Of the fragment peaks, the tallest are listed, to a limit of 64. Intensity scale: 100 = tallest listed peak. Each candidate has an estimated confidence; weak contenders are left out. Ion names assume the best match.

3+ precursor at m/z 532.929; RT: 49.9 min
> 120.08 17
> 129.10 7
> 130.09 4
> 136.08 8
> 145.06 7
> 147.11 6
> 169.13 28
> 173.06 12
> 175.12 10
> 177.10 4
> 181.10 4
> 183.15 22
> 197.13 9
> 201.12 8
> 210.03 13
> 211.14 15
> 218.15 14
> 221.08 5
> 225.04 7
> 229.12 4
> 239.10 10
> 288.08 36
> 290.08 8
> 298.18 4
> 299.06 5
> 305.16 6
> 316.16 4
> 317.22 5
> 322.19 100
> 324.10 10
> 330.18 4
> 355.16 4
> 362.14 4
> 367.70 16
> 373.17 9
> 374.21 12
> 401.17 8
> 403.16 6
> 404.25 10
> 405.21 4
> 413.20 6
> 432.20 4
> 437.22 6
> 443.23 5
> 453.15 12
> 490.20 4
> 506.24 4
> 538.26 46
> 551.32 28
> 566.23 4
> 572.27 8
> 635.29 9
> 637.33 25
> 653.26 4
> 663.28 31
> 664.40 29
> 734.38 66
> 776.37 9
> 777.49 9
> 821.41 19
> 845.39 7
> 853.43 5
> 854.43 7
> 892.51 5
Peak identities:
ion	m/z
y1 +R	175.12
y2 +F	322.19
y3 +D	437.22
y4 +T	538.26
y5 +V	637.33
y6 +P	734.38
y6^2	367.70
y7 +S	821.41
b2 +PI	211.14
b3 +Y	374.21
b5 +C(+57.02)E	663.28
b6 +L	776.37
y2-17	305.16
b7-18	845.39
a2	183.15
a5	635.29
PV-28 internal	169.13
PV internal	197.13
LS internal	201.12
C(+57.02)E internal	290.08
LSP internal	298.18
YC(+57.02) internal	324.10
C(+57.02)EL internal	403.16
PVTD internal	413.20
YC(+57.02)E internal	453.15
C(+57.02)ELS internal	490.20
IYC(+57.02)E internal	566.23
F immonium	120.08
Y immonium	136.08
Suggested sequence: PIYC(+57.02)ELSPVTDFR (confidence 99%)
Mods: carbamidomethylation on C4
Share of listed intensity explained: 64%
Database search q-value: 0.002
Organism: Gibberella zeae
Neutral mass: 1595.765 Da
Residues the ladder does not order: P1-I2, C4-E5

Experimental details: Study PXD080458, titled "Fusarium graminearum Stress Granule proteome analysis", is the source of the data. The sample was sourced from Fusarium graminearum. The study characterises heat shock-induced stress granule-like structures in the wheat pathogen Fusarium graminearum, using purification followed by RNA-seq and proteomics. Proteins in the stress granule-enriched fraction were compared with whole-cell lysate under heat shock to find putative stress granule components, such as the mRNA export factor FgYra1. Sample details: extract: stress granule-enriched fraction. Digestion: trypsin. The mass spectrometer was Q Exactive.